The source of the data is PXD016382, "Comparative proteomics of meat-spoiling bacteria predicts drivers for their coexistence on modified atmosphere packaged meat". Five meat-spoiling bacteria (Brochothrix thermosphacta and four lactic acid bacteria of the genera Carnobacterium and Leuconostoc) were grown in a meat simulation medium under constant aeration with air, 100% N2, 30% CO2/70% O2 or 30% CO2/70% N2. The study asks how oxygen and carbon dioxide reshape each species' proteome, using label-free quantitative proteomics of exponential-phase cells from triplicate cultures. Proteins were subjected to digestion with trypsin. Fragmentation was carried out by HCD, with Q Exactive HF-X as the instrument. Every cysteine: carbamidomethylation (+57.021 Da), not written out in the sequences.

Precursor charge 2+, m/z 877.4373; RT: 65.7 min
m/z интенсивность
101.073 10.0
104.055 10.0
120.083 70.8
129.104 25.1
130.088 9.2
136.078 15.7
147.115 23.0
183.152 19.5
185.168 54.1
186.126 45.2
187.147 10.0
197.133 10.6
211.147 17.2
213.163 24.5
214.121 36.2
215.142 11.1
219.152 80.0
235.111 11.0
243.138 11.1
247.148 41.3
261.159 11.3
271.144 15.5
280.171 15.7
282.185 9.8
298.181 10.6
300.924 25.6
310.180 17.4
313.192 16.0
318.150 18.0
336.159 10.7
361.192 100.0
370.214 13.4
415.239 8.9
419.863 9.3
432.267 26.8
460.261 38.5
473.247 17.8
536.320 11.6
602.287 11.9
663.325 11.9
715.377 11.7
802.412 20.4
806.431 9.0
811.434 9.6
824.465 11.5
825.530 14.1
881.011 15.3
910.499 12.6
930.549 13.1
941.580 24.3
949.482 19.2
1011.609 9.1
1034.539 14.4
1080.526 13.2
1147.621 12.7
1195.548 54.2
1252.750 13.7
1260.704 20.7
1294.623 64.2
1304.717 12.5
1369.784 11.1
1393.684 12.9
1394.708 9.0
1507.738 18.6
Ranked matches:
- FVNVVDMFSLEYYK, probable
Molecular formula: C84H120N16O23S | Calculated mass: 1752.8433 Da | Precursor error: +9.5 ppm | Share of listed intensity explained: 61% | Backbone bonds with an ion: 12 of 13 | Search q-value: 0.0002 | Source protein: Glycosyl transferase family 1 domain-containing protein (CNY62_04685, A0A1D2LXV5) | Organism: Brochothrix thermosphacta | Observed mass: 1752.860 Da | Order not shown by the fragments: F1-V2
Ion assignments:
- 147.12: y1 +K
- 310.18: y2 +Y
- 473.25: y3 +Y
- 602.29: y4 +E
- 715.38: y5 +L
- 802.41: y6 +S
- 949.48: y7 +F
- 1080.53: y8 +M
- 1195.55: y9 +D
- 1294.62: y10 +V
- 1393.68: y11 +V
- 1507.74: y12 +N
- 247.15: b2 +FV
- 361.19: b3 +N
- 460.26: b4 +V
- 129.10: y1-H2O
- 130.09: y1-NH3
- 219.15: a2
- 432.27: a4
- 186.13: int VN-CO
- 214.12: int VN
- 215.14: int LE-CO
- 235.11: int FS
- 243.14: int LE
- 313.19: int VNV
- 104.06: imm(M)
- 120.08: imm(F)
- 136.08: imm(Y)
Likely co-fragmented peptide: EQLIAHNIDILPLSMPTGIIAEIK/3 at m/z 877.18, with b7 806.43, y9 941.58, b9 1034.54, b10 1147.62